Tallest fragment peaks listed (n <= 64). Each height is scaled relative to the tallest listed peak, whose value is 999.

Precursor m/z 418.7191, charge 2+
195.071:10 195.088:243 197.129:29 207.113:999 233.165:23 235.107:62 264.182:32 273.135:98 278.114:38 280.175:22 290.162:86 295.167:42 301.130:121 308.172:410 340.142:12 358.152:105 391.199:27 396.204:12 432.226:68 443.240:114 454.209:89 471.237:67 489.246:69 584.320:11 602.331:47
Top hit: SFLGHYL (prob. 80%) / another sequence or form (prob. 20%)
Precursor neutral mass: 835.424 Da
What each peak is: 295.167: y2 +YL | 432.226: y3 +H | 489.246: y4 +G | 602.331: y5 +L | 235.107: b2 +SF | 471.237: y4-H2O | 207.113: a2 | 195.088: internal-GH | 273.135: internal-HY-CO | 301.130: internal-HY | 308.172: internal-LGH | 358.152: internal-GHY

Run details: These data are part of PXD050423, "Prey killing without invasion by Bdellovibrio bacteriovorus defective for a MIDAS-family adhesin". The sample: organism: Escherichia coli prey with Bdellovibrio bacteriovorus predator; strain: B. bacteriovorus HD100 Δbd0875 on E. coli S17-1; material: empty bdelloplasts enriched by Percoll gradient; genotype: predator deletion of bd0875 (MIDAS adhesin). Digestion enzyme: trypsin. Instrument and fragmentation method: Q Exactive, HCD.